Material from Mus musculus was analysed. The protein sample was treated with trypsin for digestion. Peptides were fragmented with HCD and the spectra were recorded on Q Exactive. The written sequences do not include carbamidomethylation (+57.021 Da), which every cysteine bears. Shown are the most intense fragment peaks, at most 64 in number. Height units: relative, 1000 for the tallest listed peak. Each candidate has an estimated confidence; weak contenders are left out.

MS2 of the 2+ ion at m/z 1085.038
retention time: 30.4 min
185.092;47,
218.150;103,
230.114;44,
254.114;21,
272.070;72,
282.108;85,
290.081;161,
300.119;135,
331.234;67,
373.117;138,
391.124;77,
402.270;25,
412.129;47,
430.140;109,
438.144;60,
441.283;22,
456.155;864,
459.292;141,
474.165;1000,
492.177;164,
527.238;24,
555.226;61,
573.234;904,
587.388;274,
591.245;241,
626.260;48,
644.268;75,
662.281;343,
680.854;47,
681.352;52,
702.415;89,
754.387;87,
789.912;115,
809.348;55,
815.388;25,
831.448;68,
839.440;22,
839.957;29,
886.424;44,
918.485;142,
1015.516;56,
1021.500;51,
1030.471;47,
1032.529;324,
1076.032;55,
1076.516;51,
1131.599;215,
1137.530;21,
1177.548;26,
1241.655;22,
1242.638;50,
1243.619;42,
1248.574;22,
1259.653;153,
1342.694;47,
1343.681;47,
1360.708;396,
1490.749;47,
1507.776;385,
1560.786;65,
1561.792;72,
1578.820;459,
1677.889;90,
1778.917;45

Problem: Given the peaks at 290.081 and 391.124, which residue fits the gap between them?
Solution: The step is 101.043; threonine (T) has residue mass 101.048 and matches it.

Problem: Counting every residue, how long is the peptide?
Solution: 20 amino acid residues.

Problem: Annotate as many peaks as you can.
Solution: [(218.150, "y2"), (331.234, "y3"), (402.270, "y4"), (459.292, "y5"), (587.388, "y6"), (702.415, "y7"), (831.448, "y8"), (918.485, "y9"), (1032.529, "y10"), (1131.599, "y11"), (1259.653, "y12"), (1360.708, "y13"), (680.854, "y13^2"), (1507.776, "y14"), (754.387, "y14^2"), (1578.820, "y15"), (789.912, "y15^2"), (1677.889, "y16"), (839.440, "y16^2"), (1778.917, "y17"), (290.081, "b2"), (391.124, "b3"), (492.177, "b4"), (591.245, "b5"), (662.281, "b6"), (809.348, "b7"), (1137.530, "b10"), (1015.516, "y10-NH3"), (1241.655, "y12-H2O"), (1242.638, "y12-NH3"), (1342.694, "y13-H2O"), (1343.681, "y13-NH3"), (1490.749, "y14-NH3"), (1560.786, "y15-H2O"), (1561.792, "y15-NH3"), (272.070, "b2-H2O"), (373.117, "b3-H2O"), (474.165, "b4-H2O"), (573.234, "b5-H2O"), (644.268, "b6-H2O"), (1076.032, "prec-H2O^2"), (1076.516, "prec-NH3^2"), (230.114, "internal TQ"), (681.352, "y13^2 iso1")]

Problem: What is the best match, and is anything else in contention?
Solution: (fo)-TCTTVAFTQVNSEDKGALAK
P(correct): 0.90
Next best: none found